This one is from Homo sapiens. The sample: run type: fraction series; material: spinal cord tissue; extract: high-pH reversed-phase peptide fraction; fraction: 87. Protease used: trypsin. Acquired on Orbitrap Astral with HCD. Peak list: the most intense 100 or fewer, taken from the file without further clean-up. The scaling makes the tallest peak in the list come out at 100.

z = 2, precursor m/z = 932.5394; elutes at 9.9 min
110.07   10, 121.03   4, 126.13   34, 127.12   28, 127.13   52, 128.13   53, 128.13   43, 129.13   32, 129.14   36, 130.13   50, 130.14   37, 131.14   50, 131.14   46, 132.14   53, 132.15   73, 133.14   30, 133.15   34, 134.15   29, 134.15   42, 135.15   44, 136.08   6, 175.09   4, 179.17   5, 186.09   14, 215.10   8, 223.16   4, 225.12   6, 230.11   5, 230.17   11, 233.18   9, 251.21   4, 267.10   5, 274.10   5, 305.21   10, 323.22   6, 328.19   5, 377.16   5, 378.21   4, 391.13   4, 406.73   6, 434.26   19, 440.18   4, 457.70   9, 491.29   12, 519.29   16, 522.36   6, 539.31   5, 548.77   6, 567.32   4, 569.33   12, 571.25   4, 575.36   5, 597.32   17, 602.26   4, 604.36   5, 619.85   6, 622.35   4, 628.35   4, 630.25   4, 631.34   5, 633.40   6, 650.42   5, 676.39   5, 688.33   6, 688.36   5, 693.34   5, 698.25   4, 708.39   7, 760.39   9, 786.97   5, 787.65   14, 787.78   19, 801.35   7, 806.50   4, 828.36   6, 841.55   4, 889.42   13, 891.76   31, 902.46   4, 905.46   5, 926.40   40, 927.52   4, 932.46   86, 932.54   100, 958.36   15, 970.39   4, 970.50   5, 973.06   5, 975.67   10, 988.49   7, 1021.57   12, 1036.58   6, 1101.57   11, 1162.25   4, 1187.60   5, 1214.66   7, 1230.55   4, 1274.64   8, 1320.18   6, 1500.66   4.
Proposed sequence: [+304.2071]-EYYEVIIQAK[+304.2071]
Estimated confidence: 0.99
Calculated mass: 1863.0639 Da
Precursor mass error: +0.2 ppm
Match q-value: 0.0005
Species: Homo sapiens
Measured neutral mass: 1863.064 Da
Fragment matches: 932.54 is precursor 2+, 132.15 is tag reporter, 132.14 is tag reporter, 128.13 is tag reporter, 127.13 is tag reporter, 131.14 is tag reporter, 130.13 is tag reporter, 131.14 is tag reporter, 135.15 is tag reporter, 128.13 is tag reporter, 134.15 is tag reporter, 130.14 is tag reporter, 129.14 is tag reporter, 126.13 is tag reporter, 133.15 is tag reporter, 129.13 is tag reporter, 133.14 is tag reporter, 134.15 is tag reporter, 127.12 is tag reporter, 434.26 is b1, 597.32 is b2, 889.42 is b4, 569.33 is a2, 1101.57 is b6, 305.21 is cleaved tag, 975.67 is y6, 760.39 is b3, 988.49 is b5, 1214.66 is b7, 522.36 is y2, 136.08 is immonium Y, 633.40 is y3-NH3, 970.50 is b5-H2O, 650.42 is y3